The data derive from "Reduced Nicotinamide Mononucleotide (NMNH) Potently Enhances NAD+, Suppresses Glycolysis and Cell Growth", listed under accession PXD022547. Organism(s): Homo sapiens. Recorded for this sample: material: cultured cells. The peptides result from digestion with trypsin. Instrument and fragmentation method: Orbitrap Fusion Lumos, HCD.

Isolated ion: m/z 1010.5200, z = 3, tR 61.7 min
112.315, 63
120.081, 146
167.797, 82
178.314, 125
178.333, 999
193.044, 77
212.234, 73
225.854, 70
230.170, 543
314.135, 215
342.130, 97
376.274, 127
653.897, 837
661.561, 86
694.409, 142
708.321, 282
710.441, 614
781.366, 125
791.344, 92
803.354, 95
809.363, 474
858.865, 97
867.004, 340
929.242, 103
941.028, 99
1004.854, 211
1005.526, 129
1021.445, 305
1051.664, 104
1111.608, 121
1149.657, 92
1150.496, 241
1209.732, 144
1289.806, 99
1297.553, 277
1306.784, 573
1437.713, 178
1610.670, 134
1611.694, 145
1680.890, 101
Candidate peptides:
1. [TMT6plex]-SC[Carbamidomethyl]GSSTPDEFPTDIPGTK[TMT6plex]GNFK[TMT6plex] (prob. 99%)
Molecular formula: C124[13C]12H212N29[15N]3O43S; Mass error: -1.3 ppm; Source protein: Eukaryotic translation initiation factor 2 subunit 3 (EIF2S3, P41091); Organism: Homo sapiens; Neutral mass: 3028.538 Da; Order taken from the database: S1-S5, P7-D8, P11-D13, G16-T17, G19-F21
Fragment matches:
653.897 → y8²⁺
710.441 → y9²⁺
1306.784 → y8
230.170 → intact tag
809.363 → b6
867.004 → y12²⁺
1021.445 → b8
708.321 → b5
1297.553 → b10
1150.496 → b9
314.135 → TPD internal
1004.854 → parent-NH3³⁺
120.081 → immonium F
1209.732 → y7
694.409 → y4
1610.670 → b13
376.274 → y1
781.366 → a6
1051.664 → y5
342.130 → PDE internal
791.344 → b6-H2O